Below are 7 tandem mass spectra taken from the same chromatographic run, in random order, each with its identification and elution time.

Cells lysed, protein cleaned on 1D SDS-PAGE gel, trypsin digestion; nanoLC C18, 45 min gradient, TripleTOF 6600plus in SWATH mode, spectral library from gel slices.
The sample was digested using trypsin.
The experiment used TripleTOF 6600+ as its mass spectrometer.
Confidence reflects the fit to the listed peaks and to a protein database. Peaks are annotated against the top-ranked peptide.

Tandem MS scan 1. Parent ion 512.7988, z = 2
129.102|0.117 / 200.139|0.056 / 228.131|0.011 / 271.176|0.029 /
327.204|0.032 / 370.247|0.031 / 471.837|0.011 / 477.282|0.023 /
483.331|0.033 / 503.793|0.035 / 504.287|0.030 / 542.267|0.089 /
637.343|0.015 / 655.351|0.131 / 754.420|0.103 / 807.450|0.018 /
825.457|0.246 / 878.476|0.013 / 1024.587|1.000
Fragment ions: 542.27 = y5, 655.35 = y6 +I, 754.42 = y7 +V, 825.46 = y8 +A, 477.28 = y9++ +K, 200.14 = b2 +AK, 271.18 = b3 +A, 370.25 = b4 +V, 483.33 = b5 +I, 878.48 = b9, 129.10 = y1-H2O, 637.34 = y6-H2O, 807.45 = y8-H2O, 503.79 = parent-H2O++, 504.29 = parent-NH3++, 1024.59 = parent
Proposed peptides:
  AKAVIGNSHK [firm, 99%]
RT (min): 3.8

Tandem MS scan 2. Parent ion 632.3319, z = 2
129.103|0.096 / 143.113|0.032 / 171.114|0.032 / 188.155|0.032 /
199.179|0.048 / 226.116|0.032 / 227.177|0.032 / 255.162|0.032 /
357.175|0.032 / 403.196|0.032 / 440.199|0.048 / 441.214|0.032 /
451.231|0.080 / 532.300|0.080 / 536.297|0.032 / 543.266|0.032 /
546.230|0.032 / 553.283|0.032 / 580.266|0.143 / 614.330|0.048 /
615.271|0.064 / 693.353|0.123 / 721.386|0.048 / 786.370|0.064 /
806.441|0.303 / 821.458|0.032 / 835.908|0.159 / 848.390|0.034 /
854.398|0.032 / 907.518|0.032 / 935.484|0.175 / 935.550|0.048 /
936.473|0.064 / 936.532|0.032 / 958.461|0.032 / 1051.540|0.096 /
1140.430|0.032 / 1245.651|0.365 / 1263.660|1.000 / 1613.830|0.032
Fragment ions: 451.23 = y3 +EFR, 580.27 = y4 +E, 693.35 = y5 +I, 806.44 = y6 +I, 935.48 = y7 +E, 532.30 = y8++ +K, 1263.66 = parent
Proposed peptides:
  EAKEIIEEFR [firm, 99%]
RT (min): 18.0

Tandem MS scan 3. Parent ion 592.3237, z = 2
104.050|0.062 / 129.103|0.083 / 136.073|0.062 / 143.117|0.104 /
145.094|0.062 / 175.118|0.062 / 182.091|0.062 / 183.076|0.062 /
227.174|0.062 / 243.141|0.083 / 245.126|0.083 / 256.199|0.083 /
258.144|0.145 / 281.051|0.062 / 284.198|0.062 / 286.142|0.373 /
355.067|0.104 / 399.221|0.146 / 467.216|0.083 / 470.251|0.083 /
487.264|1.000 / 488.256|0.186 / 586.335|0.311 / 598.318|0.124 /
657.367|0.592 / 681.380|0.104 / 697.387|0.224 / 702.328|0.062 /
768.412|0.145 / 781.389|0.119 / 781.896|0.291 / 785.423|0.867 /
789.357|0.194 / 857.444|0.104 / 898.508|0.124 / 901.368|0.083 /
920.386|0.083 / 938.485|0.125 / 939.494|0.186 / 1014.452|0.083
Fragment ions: 175.12 = y1 +R, 487.26 = y4 +PSQ, 586.34 = y5 +V, 657.37 = y6 +A, 785.42 = y7 +Q, 898.51 = y8 +I, 286.14 = b3 +GDI, 399.22 = b4 +I, 598.32 = b6 +QA, 697.39 = b7 +V, 258.14 = a3, 227.17 = int. II
Proposed peptides:
  GDIIQAVPSQR [firm, 99%]
RT (min): 14.4

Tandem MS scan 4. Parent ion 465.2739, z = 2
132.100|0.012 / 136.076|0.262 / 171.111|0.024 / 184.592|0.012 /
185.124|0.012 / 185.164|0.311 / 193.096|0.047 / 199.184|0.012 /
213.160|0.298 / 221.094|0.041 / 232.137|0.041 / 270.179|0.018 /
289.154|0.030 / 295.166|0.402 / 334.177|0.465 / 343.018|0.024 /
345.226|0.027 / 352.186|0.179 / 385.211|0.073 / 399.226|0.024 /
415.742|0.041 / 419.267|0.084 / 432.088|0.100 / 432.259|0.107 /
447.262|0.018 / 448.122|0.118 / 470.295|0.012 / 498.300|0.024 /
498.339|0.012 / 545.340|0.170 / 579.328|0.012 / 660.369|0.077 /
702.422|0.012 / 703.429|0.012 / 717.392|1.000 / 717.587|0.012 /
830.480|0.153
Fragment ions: 232.14 = y2 +GR, 345.23 = y3 +I, 432.26 = y4 +S, 545.34 = y5 +I, 660.37 = y6 +D, 717.39 = y7 +G, 830.48 = y8 +L, 415.74 = y8++, 213.16 = b2 +VL, 270.18 = b3 +G, 385.21 = b4 +D, 498.30 = b5 +I, 185.16 = a2, 399.23 = int. LGDI
Proposed peptides:
  VLGDISIGR [firm, 99%]
RT (min): 18.7

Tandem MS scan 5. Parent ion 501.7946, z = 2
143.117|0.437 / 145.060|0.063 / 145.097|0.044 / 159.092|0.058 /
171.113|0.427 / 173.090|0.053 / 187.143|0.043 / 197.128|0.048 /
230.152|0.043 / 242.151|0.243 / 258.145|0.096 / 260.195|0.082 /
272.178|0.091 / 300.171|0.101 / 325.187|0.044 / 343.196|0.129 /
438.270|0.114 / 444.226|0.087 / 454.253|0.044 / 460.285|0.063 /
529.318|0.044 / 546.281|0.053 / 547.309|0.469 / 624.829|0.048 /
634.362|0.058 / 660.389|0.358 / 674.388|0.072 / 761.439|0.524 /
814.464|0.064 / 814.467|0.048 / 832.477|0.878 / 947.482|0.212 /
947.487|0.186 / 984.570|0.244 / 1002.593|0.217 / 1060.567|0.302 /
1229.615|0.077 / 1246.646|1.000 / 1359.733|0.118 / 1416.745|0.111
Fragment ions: 260.20 = y2 +IK, 547.31 = y5 +SAE, 660.39 = y6 +I, 761.44 = y7 +T, 832.48 = y8 +A, 171.11 = b2 +GL, 242.15 = b3 +A, 343.20 = b4 +T, 814.47 = y8-H2O, 325.19 = b4-H2O, 438.27 = b5-H2O, 143.12 = a2, 145.10 = int. AT-CO, 173.09 = int. AT
Proposed peptides:
  GLATISAEIK [firm, 99%]
Looks chimeric with: SGIWLGSEKEIER (3+, m/z 501.93): 145.06 = b2, 258.15 = b3, 444.23 = b4, 947.48 = y8, 1060.57 = y9, 1246.65 = y10, 1359.73 = y11, 1416.75 = y12
RT (min): 18.1

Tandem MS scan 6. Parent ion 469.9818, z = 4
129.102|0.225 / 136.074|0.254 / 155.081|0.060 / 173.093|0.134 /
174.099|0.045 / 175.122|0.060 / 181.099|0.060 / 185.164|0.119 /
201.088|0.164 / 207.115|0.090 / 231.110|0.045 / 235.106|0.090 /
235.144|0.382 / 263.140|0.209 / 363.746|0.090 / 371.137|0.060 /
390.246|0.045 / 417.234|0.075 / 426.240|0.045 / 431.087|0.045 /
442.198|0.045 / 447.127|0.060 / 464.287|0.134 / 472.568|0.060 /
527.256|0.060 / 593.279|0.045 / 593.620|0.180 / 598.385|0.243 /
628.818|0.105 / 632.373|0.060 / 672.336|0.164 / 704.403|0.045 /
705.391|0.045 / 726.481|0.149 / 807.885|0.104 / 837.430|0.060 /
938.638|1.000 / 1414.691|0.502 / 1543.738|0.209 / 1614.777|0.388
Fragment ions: 175.12 = y1 +R, 390.25 = y3 +SK, 632.37 = y5 +EL, 628.82 = y11++, 672.34 = y12++ +S, 1414.69 = y13 +A, 1543.74 = y14 +E, 1614.78 = y15 +A, 807.89 = y15++, 593.28 = y16+++ +Y, 263.14 = b2 +VY, 235.14 = a2, 173.09 = int. AE-CO, 201.09 = int. AE, 207.12 = int. YA-CO, 235.11 = int. YA, 136.07 = imm(Y)
Proposed peptides:
  VYAEASTHEGAEELSKR [firm, 99%]
RT (min): 8.8

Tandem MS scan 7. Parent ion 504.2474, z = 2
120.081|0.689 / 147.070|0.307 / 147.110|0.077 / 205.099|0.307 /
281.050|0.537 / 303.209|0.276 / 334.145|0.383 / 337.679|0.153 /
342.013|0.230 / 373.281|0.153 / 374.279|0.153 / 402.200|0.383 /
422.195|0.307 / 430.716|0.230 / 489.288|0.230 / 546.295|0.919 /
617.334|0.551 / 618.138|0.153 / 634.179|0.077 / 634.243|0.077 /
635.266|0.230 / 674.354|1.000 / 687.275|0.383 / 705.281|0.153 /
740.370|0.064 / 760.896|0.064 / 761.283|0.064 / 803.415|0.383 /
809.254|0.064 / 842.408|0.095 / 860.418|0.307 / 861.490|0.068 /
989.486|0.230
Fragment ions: 303.21 = y2 +KR, 546.30 = y5 +GGE, 617.33 = y6 +A, 674.35 = y7 +G, 337.68 = y7++, 803.42 = y8 +E, 402.20 = y8++, 860.42 = y9 +G, 430.72 = y9++, 205.10 = b2 +FG, 334.15 = b3 +E, 705.28 = b8, 842.41 = y9-H2O, 422.20 = y9-NH3++, 687.28 = b8-H2O, 120.08 = imm(F)
Proposed peptides:
  FGEGAGGEKR [firm, 99%]
RT (min): 4.5